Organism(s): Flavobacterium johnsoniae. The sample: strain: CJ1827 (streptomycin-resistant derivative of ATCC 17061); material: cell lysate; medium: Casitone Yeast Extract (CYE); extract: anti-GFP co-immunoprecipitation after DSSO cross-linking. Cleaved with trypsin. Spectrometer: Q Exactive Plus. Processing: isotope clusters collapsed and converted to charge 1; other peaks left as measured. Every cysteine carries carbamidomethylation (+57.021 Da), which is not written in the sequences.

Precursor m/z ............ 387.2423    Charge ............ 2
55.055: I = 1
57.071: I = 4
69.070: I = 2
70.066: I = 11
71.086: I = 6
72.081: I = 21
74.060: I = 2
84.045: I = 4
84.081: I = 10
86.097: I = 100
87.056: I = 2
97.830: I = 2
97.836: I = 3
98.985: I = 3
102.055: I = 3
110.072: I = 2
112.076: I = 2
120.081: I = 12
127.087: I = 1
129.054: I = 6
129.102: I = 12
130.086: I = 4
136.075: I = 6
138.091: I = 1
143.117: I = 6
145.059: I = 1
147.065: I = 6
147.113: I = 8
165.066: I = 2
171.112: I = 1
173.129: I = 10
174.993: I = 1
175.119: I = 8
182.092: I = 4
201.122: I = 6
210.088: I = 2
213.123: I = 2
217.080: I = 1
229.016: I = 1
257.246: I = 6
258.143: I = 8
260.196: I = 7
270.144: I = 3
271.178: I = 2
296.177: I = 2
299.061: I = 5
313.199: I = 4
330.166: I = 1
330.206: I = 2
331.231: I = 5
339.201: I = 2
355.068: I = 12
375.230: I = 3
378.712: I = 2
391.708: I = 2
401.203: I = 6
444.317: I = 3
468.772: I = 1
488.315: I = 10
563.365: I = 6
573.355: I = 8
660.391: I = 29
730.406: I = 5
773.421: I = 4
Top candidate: LSEIALK [99%]
Modifications: none
Elemental formula: C35H64N8O11
Bonds covered: 6 of 6
Residues the ladder does not order: none
Assignments: 147.113 y1 | 260.196 y2 | 331.231 y3 | 444.317 y4 | 573.355 y5 | 660.391 y6 | 201.122 b2 | 330.166 b3 | 129.102 y1-H2O | 130.086 y1-NH3 | 173.129 a2 | 217.080 internal SE | 401.203 internal SEIA | 84.045 immonium E-H2O | 84.081 immonium K-NH3 | 86.097 immonium L/I | 102.055 immonium E